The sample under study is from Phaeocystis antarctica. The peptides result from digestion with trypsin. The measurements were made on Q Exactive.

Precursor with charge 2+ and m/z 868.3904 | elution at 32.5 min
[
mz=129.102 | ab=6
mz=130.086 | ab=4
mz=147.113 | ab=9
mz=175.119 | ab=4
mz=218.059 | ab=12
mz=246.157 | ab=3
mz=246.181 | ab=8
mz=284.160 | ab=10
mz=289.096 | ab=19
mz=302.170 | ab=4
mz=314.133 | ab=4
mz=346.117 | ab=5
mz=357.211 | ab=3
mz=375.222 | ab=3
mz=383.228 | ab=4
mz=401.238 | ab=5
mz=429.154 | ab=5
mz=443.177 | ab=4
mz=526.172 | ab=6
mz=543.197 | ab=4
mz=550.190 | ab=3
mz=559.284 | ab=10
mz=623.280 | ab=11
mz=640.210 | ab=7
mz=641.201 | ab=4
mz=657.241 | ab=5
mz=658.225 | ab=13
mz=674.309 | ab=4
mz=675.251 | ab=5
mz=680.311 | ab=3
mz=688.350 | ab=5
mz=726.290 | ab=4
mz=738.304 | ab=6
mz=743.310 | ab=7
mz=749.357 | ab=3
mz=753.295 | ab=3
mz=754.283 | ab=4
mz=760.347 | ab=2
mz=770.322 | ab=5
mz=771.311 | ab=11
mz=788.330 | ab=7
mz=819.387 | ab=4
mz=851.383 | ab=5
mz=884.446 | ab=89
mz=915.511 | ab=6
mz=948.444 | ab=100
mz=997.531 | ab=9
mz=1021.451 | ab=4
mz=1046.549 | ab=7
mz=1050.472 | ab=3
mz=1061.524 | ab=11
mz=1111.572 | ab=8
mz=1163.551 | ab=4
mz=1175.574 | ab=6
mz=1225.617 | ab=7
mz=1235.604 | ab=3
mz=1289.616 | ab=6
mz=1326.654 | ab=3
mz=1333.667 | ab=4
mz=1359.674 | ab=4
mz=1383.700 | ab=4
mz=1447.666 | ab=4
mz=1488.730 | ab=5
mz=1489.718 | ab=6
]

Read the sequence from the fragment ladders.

At charge 2+, a precursor m/z of 868.3904 gives a neutral mass of 1734.766 Da.

The y ions, taken from the C-terminus, build up from water plus a proton (19.018):
y1 175.119: +156.101 = R
y2 246.157: +71.038 = A
y(n) 623.280: +377.123 = a stretch of undetermined residues
y(n) 738.304: +115.024 = D
y(n) 851.383: +113.079 = L/I
y(n) 948.444: +97.061 = P
y(n) 1061.524: +113.080 = L/I
y(n) 1175.574: +114.050 = N
y(n) 1289.616: +114.042 = N
y(n) 1447.666: +158.050 = a gap that could be A + S, or G + T
Remainder from the last y ion to MH+: 288.11 = a gap that could be C(+57.02) + K, or C(+57.02) + Q

b series, read from the N-terminus, starting from a proton (1.007):
b2 218.059: +217.052 = a gap that could be C(+57.02) + G
b3 289.096: +71.037 = A
b4 346.117: +57.021 = G
b(n) 675.251: +329.134 = a stretch of undetermined residues
b(n) 788.330: +113.079 = L/I

Across the two ladders, b 346.117 to the complement of y 1289.616: 101.05 = T

Partial sequence: {217.052}AGTNNLPLD{377.123}AR. L stands for leucine or isoleucine, which have the same mass.

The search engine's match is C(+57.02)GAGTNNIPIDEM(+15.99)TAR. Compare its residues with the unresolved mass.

- C(+57.02)G: calculated 217.052, observed 217.052
- EM(+15.99)T: calculated 377.126, observed 377.123
The whole peptide comes to 1734.767 Da, against 1734.766 measured.

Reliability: near certain, 99%
Assigned peaks: 175.119 [y1]; 218.059 [b2]; 246.157 [y2]; 289.096 [b3]; 346.117 [b4]; 429.154 [b5-H2O]; 543.197 [b6-H2O]; 559.284 [y5-CH4SO]; 623.280 [y5]; 657.241 [b7-H2O]; 658.225 [b7-NH3]; 674.309 [y6-CH4SO]; 675.251 [b7]; 738.304 [y6]; 770.322 [b8-H2O]; 771.311 [b8-NH3]; 788.330 [b8]; 851.383 [y7]; 884.446 [y8-CH4SO]; 948.444 [y8]; 997.531 [y9-CH4SO]; 1061.524 [y9]; 1111.572 [y10-CH4SO]; 1175.574 [y10]; 1225.617 [y11-CH4SO]; 1289.616 [y11]; 1326.654 [y12-CH4SO]; 1447.666 [y13]